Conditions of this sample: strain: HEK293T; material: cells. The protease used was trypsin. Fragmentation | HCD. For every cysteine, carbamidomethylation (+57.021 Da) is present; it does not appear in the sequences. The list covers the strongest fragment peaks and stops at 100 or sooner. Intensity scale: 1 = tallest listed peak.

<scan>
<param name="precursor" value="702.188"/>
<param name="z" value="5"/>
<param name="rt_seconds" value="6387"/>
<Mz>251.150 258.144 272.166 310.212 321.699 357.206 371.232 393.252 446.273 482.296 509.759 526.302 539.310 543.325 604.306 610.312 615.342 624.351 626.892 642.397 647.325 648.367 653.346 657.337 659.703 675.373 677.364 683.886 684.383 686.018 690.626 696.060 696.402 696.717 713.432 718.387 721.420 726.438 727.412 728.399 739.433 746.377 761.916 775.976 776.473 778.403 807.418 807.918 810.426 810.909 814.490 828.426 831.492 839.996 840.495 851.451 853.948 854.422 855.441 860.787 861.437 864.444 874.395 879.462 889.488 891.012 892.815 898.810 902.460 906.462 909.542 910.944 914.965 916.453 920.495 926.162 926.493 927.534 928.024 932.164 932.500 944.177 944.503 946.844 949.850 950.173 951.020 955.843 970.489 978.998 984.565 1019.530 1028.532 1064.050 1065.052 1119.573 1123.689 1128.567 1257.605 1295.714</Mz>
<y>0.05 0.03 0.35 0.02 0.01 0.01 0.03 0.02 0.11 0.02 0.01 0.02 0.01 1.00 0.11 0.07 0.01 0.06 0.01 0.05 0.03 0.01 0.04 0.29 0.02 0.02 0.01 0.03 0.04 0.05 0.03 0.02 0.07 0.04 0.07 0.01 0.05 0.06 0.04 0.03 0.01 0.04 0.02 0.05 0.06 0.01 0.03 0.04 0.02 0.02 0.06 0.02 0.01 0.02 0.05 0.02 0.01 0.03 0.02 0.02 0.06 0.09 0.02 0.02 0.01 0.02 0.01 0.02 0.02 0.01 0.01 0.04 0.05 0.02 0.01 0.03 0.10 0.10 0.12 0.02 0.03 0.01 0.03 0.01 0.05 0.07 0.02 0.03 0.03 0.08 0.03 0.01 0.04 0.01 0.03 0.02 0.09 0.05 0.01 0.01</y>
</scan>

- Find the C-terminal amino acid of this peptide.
  R, arginine.

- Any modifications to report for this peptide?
  Modifications to report: none.

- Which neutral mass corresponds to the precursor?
  It comes to 3505.904 Da, via (m/z − 1.00728) × 5.

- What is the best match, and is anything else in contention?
  EKSVLTPLRGDVASCNTQVAEKPVLTAVPGITR, 0.99

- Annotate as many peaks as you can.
  m/z 258.144: b2
m/z 272.166: y5++
m/z 310.212: internal-PVL
m/z 321.699: y6++
m/z 446.273: y4
m/z 482.296: internal-PVLTA
m/z 526.302: y5-NH3
m/z 539.310: b5-H2O
m/z 543.325: y5
m/z 610.312: b17+++
m/z 642.397: y6
m/z 648.367: b12++
m/z 675.373: b13-NH3++
m/z 683.886: b13++
m/z 684.383: b13++ iso1
m/z 686.018: b19+++
m/z 696.402: y7-NH3
m/z 713.432: y7
m/z 718.387: b14-H2O++
m/z 726.438: y14++
m/z 727.412: b14++
m/z 775.976: y15++
m/z 776.473: y15++ iso1
m/z 807.418: b15++
m/z 807.918: b15++ iso1
m/z 814.490: y8
m/z 828.426: y24+++
m/z 831.492: y16-NH3++
m/z 839.996: y16++
m/z 855.441: b16-H2O++
m/z 860.787: b24+++
m/z 864.444: b16++
m/z 906.462: b17-NH3++
m/z 909.542: y9-H2O
m/z 914.965: b17++
m/z 932.164: b26+++
m/z 932.500: b26+++ iso1
m/z 955.843: b27+++
m/z 970.489: b18-NH3++
m/z 978.998: b18++
m/z 1019.530: b19-H2O++
m/z 1028.532: b19++
m/z 1064.050: b20++
m/z 1119.573: b21-H2O++
m/z 1123.689: y11
m/z 1128.567: b21++
m/z 1295.714: b12

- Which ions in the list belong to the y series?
  y4, y5, y6, y7, y8, y11, y14, y15, y16 and y24.

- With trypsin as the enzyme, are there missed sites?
  The sequence shows 2: after K2 and R9.